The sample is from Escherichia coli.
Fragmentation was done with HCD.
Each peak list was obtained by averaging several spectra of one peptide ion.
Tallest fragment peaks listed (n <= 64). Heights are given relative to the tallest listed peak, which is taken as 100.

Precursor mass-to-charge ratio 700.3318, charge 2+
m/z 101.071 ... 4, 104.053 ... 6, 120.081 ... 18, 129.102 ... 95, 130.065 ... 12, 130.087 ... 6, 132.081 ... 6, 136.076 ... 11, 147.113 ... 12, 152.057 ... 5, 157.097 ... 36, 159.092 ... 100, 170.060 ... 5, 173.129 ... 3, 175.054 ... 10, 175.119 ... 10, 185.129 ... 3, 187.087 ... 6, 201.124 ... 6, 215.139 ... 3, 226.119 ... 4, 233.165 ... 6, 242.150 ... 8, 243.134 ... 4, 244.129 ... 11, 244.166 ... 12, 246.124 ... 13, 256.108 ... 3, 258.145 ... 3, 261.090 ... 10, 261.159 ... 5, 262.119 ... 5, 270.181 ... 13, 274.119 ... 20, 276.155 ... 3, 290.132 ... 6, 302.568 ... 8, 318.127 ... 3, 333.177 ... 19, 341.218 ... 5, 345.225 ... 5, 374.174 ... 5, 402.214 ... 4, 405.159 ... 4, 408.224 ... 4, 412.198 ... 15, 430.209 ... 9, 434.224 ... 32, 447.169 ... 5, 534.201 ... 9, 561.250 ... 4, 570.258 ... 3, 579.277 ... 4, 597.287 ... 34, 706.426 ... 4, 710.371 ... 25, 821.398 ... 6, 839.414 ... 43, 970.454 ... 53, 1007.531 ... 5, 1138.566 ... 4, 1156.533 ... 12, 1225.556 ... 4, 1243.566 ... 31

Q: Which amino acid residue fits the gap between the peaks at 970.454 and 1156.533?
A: The residue mass of tryptophan (W) is 186.079, which matches the gap of 186.079.

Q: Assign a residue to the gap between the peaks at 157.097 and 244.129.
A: Here the gap is 87.032, a match for serine (S) with its residue mass of 87.032.

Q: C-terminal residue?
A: Lysine (K).

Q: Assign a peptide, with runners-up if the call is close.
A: [+43.0058]-ISWMEIYTGEK
Confidence: 0.99
Close rivals: none in contention

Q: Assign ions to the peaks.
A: 147.11 [y1] | 276.16 [y2] | 333.18 [y3] | 434.22 [y4] | 597.29 [y5] | 710.37 [y6] | 839.41 [y7] | 970.45 [y8] | 1156.53 [y9] | 1243.57 [y10] | 157.10 [b1] | 244.13 [b2] | 430.21 [b3] | 561.25 [b4] | 130.09 [y1-17] | 258.15 [y2-18] | 579.28 [y5-18] | 821.40 [y7-18] | 570.26 [y9-17(2+)] | 1225.56 [y10-18] | 226.12 [b2-18] | 412.20 [b3-18] | 129.10 [a1] | 402.21 [a3] | 215.14 [internal-EI-28] | 243.13 [internal-EI] | 246.12 [internal-SW-28] | 256.11 [internal-SW-18] | 261.09 [internal-ME] | 274.12 [internal-SW] | 290.13 [internal-WM-28] | 318.13 [internal-WM] | 374.17 [internal-MEI] | 405.16 [internal-SWM] | 447.17 [internal-WME] | 534.20 [internal-SWME] | 104.05 [immonium M] | 136.08 [immonium Y] | 159.09 [immonium W]

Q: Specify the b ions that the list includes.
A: b1, b2, b3 and b4.

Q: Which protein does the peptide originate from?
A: Isocitrate dehydrogenase [NADP] (icd, P08200), residues 63 to 73.